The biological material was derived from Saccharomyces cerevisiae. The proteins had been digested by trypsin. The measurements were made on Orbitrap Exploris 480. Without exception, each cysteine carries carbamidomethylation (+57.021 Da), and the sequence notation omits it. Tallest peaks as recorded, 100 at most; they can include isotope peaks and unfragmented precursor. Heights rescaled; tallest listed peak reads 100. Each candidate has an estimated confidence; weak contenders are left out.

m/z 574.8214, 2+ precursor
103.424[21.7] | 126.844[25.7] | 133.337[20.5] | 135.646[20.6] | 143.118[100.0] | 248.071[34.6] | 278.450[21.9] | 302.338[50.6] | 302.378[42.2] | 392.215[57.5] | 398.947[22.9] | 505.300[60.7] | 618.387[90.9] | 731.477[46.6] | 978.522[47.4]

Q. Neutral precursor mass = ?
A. The expression (m/z − 1.00728) × 2 evaluates to 1147.628 Da.

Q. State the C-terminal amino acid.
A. Lysine, written K.

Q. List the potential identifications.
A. GLSCIILGSTK
Estimated probability: 0.99

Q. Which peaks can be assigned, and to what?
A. 392.215 = y4 | 505.300 = y5 | 618.387 = y6 | 731.477 = y7 | 978.522 = y9 | 143.118 = a2 | 248.071 = int(SC)

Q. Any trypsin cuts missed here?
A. There are none.

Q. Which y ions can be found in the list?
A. y4, y5, y6, y7 and y9.

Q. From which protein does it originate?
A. 3-oxoacyl-[acyl-carrier-protein] reductase (OAR1, P35731), residues 28 to 38.

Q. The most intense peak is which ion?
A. Peak at m/z 143.118, assigned a2: the first 2 residues (GL), charge 1+, minus CO.